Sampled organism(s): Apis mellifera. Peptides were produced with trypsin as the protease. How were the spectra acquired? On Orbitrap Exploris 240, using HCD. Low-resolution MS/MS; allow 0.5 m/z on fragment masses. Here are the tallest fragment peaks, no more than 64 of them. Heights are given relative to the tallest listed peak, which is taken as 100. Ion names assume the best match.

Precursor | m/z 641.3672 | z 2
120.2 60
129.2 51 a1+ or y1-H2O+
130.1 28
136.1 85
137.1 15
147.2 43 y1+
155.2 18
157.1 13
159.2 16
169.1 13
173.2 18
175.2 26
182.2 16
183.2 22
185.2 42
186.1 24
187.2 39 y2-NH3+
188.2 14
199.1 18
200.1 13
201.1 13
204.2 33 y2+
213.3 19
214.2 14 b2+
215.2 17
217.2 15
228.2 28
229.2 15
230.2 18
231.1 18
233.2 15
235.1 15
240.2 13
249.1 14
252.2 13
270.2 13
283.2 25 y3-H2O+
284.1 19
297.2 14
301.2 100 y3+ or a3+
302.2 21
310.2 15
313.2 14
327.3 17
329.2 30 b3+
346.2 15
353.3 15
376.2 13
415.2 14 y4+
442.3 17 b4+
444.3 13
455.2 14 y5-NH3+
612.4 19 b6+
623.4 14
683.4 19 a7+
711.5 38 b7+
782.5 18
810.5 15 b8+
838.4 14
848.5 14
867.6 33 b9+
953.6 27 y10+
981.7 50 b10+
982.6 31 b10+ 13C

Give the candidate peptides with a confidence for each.
RGDIIGVVGNPGK (high, 99%)